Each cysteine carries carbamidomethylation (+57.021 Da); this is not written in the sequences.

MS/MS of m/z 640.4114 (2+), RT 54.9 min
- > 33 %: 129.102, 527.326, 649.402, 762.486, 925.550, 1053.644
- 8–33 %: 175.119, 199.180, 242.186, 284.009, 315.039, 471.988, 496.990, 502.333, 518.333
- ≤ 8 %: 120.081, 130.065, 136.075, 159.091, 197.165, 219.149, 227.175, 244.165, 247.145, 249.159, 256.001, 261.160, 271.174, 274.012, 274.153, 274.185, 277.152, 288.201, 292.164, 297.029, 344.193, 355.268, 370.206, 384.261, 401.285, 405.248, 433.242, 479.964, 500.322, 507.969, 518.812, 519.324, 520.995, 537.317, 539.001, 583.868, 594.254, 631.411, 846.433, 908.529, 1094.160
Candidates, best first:
- LLKYLFTLIR - very strong, 99%
Mods: none
Chemical formula: C64H106N14O13
Calculated mass: 1278.8064 Da
Explained intensity: 67%
Bond coverage: 9 of 9
Protein match: Nuclear pore complex protein Nup107 (NUP107, P57740)
Residues: 346-355
Observed mass: 1278.808 Da
Ions assigned: {"175.12": "y1", "288.20": "y2", "401.29": "y3", "502.33": "y4", "649.40": "y5", "762.49": "y6", "925.55": "y7", "1053.64": "y8", "527.33": "y8^2", "583.87": "y9^2", "227.18": "b2", "355.27": "b3", "518.33": "b4", "631.41": "b5", "271.17": "y2-NH3", "384.26": "y3-NH3", "908.53": "y7-NH3", "518.81": "y8-NH3^2", "500.32": "b4-H2O", "199.18": "a2", "242.19": "LK internal", "249.16": "YL-CO internal", "261.16": "LF internal", "277.15": "YL internal", "292.16": "KY internal", "405.25": "LKY internal", "120.08": "imm F", "136.08": "imm Y"}

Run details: Taxon: Homo sapiens. The digestion used trypsin. Ion dissociation was performed by HCD.